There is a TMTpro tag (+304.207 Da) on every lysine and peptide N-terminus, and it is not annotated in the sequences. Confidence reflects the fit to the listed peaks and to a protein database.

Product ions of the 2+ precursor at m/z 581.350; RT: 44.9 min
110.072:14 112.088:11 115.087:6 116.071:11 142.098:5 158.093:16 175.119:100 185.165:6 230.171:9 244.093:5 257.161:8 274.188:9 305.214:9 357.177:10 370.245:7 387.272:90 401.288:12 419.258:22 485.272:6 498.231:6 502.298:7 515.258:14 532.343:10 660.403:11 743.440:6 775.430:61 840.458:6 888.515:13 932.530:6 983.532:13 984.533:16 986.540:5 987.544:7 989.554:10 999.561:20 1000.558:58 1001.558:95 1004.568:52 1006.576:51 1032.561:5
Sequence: NLQDLVR, 99%
Modified residues: only the fixed ones; Molecular formula: C44[13C]7H89N13[15N]2O15; Theoretical neutral mass: 1160.6838 Da; Protein match: AP-3 complex subunit delta-1 (Ap3d1, O54774); Protein's organism: Mus musculus; Neutral mass: 1160.685 Da
Marked peaks:
- y_1, 175.119
- y_2, 274.188
- y_3, 387.272
- y_4, 502.298
- y_6, 743.440
- b_1, 419.258
- b_2, 532.343
- b_3, 660.403
- b_4, 775.430
- b_5, 888.515
- y_1-NH3, 158.093
- y_2-NH3, 257.161
- y_3-NH3, 370.245
- y_4-NH3, 485.272
- internal-QD, 244.093
- internal-LQD, 357.177
- Imm-R-NH3, 112.088
- tag ion, 305.214

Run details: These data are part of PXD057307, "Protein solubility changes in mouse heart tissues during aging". The sample comes from Mus musculus. Sample conditions: material: heart tissue; fraction: 40. Digestion enzyme: trypsin. The peptide ions were fragmented by HCD; the mass spectrometer was Q Exactive HF.